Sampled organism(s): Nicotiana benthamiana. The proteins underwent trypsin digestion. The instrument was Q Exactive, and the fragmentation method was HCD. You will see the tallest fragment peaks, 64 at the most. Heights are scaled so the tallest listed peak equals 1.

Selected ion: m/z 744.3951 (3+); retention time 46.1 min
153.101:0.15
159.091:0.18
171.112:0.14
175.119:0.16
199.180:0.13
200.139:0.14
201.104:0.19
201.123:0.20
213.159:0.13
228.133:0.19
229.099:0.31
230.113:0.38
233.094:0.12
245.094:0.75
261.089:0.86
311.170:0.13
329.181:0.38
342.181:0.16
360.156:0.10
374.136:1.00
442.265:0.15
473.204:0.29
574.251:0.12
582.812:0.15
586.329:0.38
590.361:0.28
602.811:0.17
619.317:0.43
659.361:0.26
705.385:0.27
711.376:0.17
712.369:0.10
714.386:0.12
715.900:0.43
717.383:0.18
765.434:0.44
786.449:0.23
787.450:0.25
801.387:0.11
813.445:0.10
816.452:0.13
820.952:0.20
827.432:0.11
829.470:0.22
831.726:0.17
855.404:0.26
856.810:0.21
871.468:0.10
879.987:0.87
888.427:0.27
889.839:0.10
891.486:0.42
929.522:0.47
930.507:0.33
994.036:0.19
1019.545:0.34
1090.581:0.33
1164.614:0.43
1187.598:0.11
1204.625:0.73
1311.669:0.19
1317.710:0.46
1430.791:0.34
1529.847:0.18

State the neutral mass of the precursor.
Evaluating 3 × (m/z − 1.00728) gives 2230.163 Da.

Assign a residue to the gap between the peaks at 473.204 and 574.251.
The distance between the peaks is 101.047, which fits the residue mass of threonine (T), 101.048.

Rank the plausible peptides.
1. [+42.0106]-AMEVTQVLLNAQSVDSTVRK: 0.99

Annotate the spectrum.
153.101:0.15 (none)
159.091:0.18 (none)
171.112:0.14 (none)
175.119:0.16 (none)
199.180:0.13 (none)
200.139:0.14 (internal QV-CO)
201.104:0.19 (none)
201.123:0.20 (internal VT)
213.159:0.13 (internal VL)
228.133:0.19 (internal QV)
229.099:0.31 (none)
230.113:0.38 (internal TQ)
233.094:0.12 (internal ME-CO)
245.094:0.75 (b2+)
261.089:0.86 (internal ME)
311.170:0.13 (internal VTQ-H2O)
329.181:0.38 (internal VTQ)
342.181:0.16 (none)
360.156:0.10 (internal MEV)
374.136:1.00 (b3+)
442.265:0.15 (internal TQVL)
473.204:0.29 (b4+)
574.251:0.12 (b5+)
582.812:0.15 (none)
586.329:0.38 (none)
590.361:0.28 (y5+)
602.811:0.17 (y11++)
619.317:0.43 (none)
659.361:0.26 (y12++)
705.385:0.27 (y6+)
711.376:0.17 (none)
712.369:0.10 (none)
714.386:0.12 (none)
715.900:0.43 (y13++)
717.383:0.18 (none)
765.434:0.44 (y14++)
786.449:0.23 (y7-H2O+)
787.450:0.25 (none)
801.387:0.11 (b7+)
813.445:0.10 (none)
816.452:0.13 (none)
820.952:0.20 (y15-NH3++)
827.432:0.11 (none)
829.470:0.22 (y15++)
831.726:0.17 (none)
855.404:0.26 (none)
856.810:0.21 (none)
871.468:0.10 (y16-NH3++)
879.987:0.87 (y16++)
888.427:0.27 (none)
889.839:0.10 (none)
891.486:0.42 (y8+)
929.522:0.47 (y17++)
930.507:0.33 (none)
994.036:0.19 (y18++)
1019.545:0.34 (y9+)
1090.581:0.33 (y10+)
1164.614:0.43 (none)
1187.598:0.11 (y11-NH3+)
1204.625:0.73 (y11+)
1311.669:0.19 (none)
1317.710:0.46 (y12+)
1430.791:0.34 (y13+)
1529.847:0.18 (y14+)

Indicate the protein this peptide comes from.
Importin subunit beta-1-like (LOC104232625, A0A1U7X3B9, Nicotiana sylvestris), residues 2 to 21 (not unique: other genes encoding it, 1).